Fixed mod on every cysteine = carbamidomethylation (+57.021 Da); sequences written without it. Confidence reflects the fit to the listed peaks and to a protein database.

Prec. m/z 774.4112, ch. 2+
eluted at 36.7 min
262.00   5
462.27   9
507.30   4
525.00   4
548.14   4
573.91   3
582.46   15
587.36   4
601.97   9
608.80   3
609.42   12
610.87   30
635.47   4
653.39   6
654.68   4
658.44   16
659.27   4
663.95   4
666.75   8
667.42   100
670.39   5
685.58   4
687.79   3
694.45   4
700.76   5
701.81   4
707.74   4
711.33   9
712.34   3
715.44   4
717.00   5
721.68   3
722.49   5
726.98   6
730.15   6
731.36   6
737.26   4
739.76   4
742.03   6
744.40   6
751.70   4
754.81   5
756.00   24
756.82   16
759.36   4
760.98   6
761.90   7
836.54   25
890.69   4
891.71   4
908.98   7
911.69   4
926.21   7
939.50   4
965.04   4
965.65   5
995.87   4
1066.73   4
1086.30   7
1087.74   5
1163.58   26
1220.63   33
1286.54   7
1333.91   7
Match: TILGPTENIM(+15.99)SISR
Reliability: 0.99
Mods: oxidation on M10; Molecular formula: C65H114N18O23S; Calculated mass: 1546.8025 Da; Error: +3.5 ppm; Backbone bonds with an ion: 8 of 13; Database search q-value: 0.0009
Annotation:
262.00	y2
462.27	y4
582.46	y10++
601.97	y11-H2O++
609.42	y5
610.87	y11++
658.44	y12-H2O++
667.42	y12++
694.45	b7-H2O
722.49	y6
836.54	y7
939.50	b9
1163.58	y10
1220.63	y11
1286.54	b12

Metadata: Conditions of this sample: organism: Thraustochytrium sp; strain: ATCC 26185; material: cells; treatment: NaCl 0 g/L. The peptides result from digestion with trypsin. Frag. method: CID. Fragment tolerance: 0.5 m/z.